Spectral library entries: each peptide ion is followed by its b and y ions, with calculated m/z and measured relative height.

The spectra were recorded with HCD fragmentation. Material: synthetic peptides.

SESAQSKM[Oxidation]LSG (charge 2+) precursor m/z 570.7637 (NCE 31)
```
163.071 (599) y2
217.082 (999) b2
304.114 (310) b3
375.151 (110) b4
383.692 (80) y7 2+
423.191 (60) y4
433.190 (210) b8 2+
462.726 (50) y9 2+
489.732 (60) b9 2+
503.210 (100) b5
533.248 (140) b10 2+
551.286 (200) y5
638.318 (460) y6
718.337 (190) b7
766.376 (310) y7
837.413 (190) y8
865.372 (290) b8
924.445 (519) y9
978.456 (230) b9
```

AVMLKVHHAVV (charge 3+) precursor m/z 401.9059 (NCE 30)
```
118.086 (799) y1
171.113 (999) b2
217.155 (100) y2
302.153 (160) b3
395.240 (619) y7 2+
425.251 (310) y4
451.782 (250) y8 2+
458.763 (979) b8 2+
494.281 (360) b9 2+
517.302 (569) y9 2+
562.310 (200) y5
661.378 (240) y6
779.460 (180) b7
789.473 (330) y7
902.557 (150) y8
916.519 (80) b8
```

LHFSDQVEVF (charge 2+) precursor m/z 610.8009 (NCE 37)
```
166.086 (709) y1
251.150 (470) b2
265.155 (230) y2
364.672 (70) b6 2+
398.219 (370) b3
485.251 (70) b4
600.278 (300) b5
728.336 (999) b6
827.405 (500) b7
956.447 (400) b8
1055.516 (20) b9
```

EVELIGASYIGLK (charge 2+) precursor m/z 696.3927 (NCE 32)
```
147.113 (50) y1
229.118 (200) b2
260.197 (20) y2
317.218 (190) y3
358.161 (390) b3
430.302 (110) y4
471.245 (150) b4
584.329 (10) b5
593.366 (50) y5
680.398 (120) y6
751.435 (100) y7
808.456 (999) y8
921.540 (390) y9
1034.625 (130) y10
1163.667 (140) y11
```

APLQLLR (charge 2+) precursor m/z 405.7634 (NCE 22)
```
169.097 (150) b2
175.119 (30) y1
282.181 (40) b3
288.203 (30) y2
321.719 (70) y5 2+
370.245 (999) y6 2+
401.287 (120) y3
410.240 (30) b4
523.324 (10) b5
529.346 (240) y4
642.430 (330) y5
739.482 (60) y6
```

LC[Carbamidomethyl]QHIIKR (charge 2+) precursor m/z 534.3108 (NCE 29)
```
175.119 (480) y1
274.122 (240) b2
303.214 (190) y2
333.724 (70) y5 2+
397.753 (130) y6 2+
416.298 (240) y3
477.769 (999) y7 2+
529.382 (370) y4
539.240 (180) b4
652.324 (190) b5
666.441 (529) y5
765.408 (140) b6
794.500 (689) y6
```

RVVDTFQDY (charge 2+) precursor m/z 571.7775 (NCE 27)
```
182.081 (579) y1
256.177 (30) b2
297.108 (729) y2
355.245 (160) b3
359.698 (90) b6 2+
423.727 (50) b7 2+
425.167 (130) y3
470.272 (170) b4
481.241 (90) b8 2+
571.320 (739) b5
572.235 (70) y4
718.388 (749) b6
846.447 (999) b7
961.474 (669) b8
```